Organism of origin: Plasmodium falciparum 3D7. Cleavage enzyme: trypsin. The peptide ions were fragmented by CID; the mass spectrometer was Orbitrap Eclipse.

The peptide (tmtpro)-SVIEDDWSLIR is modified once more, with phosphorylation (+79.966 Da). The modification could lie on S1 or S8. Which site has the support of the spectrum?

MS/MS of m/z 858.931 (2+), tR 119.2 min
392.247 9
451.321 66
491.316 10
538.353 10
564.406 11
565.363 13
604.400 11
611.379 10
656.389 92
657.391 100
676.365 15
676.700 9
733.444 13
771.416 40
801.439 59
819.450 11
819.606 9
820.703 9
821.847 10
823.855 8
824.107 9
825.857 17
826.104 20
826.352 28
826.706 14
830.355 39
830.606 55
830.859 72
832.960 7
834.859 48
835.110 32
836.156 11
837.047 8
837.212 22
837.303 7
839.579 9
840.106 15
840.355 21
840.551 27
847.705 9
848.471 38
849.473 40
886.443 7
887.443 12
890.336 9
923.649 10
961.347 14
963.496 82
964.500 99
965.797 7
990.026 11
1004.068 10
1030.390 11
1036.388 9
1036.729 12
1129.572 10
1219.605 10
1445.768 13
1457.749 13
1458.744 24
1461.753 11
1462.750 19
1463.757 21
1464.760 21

The site is S8, and the peptide is written (tmtpro)-SVIEDDWS(ph)LIR. The fragment evidence, b4 at 733.444, b5 at 848.471 and b6 at 963.496, agrees with S8 but not with S1.

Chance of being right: 99%
Fragment ions: b1 392.247, b2 491.316, b3 604.400, b4 733.444, b5 848.471, b6 963.496, y5-H3PO4 656.389, y6-H3PO4 771.416, y7-H3PO4 886.443, b5 isotope 849.473, b6 isotope 964.500